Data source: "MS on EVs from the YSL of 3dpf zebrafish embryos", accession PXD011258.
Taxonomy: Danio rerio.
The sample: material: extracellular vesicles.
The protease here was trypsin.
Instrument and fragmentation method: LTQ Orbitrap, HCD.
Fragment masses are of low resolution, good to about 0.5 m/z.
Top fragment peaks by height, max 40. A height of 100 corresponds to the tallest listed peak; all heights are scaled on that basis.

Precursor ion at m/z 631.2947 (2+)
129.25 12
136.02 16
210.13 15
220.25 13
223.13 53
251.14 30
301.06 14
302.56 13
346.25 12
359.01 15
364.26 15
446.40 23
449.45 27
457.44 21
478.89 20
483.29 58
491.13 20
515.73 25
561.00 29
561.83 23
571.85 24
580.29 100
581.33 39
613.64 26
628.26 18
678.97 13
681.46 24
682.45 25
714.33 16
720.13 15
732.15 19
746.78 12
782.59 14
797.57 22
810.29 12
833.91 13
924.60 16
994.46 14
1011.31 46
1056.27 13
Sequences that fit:
1. SYSDQTPPNPR	0.99
Modifications: none; Molecular formula: C53H80N16O20; Precursor error: +1.1 ppm; Explained intensity: 41%; Bonds covered: 5 of 10; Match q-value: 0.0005; Source protein: Transmembrane protein 51a (tmem51a, A0AB40E5W8); Residues: 8-18; Taxon: Danio rerio; Observed mass: 1260.575 Da; Residues the ladder does not order: S1-Y2, D4-Q5, P8-R11
Fragment assignments: [(483.29, "y4"), (580.29, "y5"), (681.46, "y6"), (924.60, "y8"), (1011.31, "y9"), (251.14, "b2"), (682.45, "b6"), (994.46, "y9-NH3"), (223.13, "a2"), (136.02, "imm. Y")]